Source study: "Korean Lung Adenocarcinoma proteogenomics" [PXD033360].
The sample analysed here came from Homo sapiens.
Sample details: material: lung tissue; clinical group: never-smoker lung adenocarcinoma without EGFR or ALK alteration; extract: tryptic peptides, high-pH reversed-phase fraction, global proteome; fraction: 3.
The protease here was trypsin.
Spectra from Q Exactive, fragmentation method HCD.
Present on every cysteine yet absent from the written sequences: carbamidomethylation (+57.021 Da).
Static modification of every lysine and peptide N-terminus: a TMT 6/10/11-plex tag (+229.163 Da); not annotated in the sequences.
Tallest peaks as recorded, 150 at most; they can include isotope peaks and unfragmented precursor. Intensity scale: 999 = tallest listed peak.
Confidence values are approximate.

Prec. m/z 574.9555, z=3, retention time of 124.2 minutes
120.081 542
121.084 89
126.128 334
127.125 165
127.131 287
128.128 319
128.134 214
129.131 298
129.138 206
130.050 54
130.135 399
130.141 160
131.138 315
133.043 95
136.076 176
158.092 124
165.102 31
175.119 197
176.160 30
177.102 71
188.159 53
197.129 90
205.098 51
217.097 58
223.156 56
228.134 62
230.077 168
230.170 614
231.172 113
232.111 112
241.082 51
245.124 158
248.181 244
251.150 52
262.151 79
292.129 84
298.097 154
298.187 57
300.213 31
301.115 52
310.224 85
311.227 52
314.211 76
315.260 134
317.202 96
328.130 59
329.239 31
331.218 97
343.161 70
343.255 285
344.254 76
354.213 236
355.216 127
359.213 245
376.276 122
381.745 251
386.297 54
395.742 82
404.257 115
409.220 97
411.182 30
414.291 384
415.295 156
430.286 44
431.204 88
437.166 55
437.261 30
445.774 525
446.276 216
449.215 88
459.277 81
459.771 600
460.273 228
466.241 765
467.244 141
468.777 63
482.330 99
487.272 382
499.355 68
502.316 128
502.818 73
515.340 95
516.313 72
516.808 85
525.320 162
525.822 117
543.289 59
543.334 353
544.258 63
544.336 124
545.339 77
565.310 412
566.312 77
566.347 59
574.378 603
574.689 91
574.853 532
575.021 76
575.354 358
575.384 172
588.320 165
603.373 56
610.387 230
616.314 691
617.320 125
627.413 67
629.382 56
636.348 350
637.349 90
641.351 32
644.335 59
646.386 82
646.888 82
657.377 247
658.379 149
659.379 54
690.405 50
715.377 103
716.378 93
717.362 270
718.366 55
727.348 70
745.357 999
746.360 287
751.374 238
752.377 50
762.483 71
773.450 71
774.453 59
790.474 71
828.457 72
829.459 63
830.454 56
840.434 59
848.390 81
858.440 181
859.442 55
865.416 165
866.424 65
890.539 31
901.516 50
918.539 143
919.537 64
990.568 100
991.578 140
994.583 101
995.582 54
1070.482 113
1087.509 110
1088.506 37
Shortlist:
  EQEELNDAVGFSR | very strong
PTMs: only the fixed ones | Chemical formula: C70[13C]4H116N19[15N]O27 | Calculated monoisotopic mass: 1721.8423 Da | Explained intensity: 50% | Cleavages seen: 12 of 12 | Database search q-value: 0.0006 | Stretches of unproven order: none
What each peak is:
175.12,y1
262.15,y2
409.22,y3
466.24,y4
565.31,y5
636.35,y6
751.37,y7
865.42,y8
359.21,b1
487.27,b2
616.31,b3
745.36,b4
858.44,b5
1087.51,b7
158.09,y1-NH3
245.12,y2-NH3
449.22,y4-NH3
848.39,y8-NH3
727.35,b4-H2O
840.43,b5-H2O
1070.48,b7-NH3
331.22,a1
459.28,a2
588.32,a3
717.36,a4
177.10,internal GF-CO
205.10,internal GF
228.13,internal LN
230.08,internal ND
292.13,internal GFS
301.12,internal NDA
343.16,internal LND
120.08,Imm-F
230.17,cleaved tag
126.13,reporter ion
127.13,reporter ion
127.13,reporter ion
128.13,reporter ion
128.13,reporter ion
129.13,reporter ion
129.14,reporter ion
130.14,reporter ion
130.14,reporter ion
131.14,reporter ion
121.08,Imm-F+i
231.17,cleaved tag+i
467.24,y4+i
566.31,y5+i
617.32,b3+i
637.35,y6+i
718.37,a4+i
746.36,b4+i
752.38,y7+i
859.44,b5+i
866.42,y8+i
1088.51,b7+i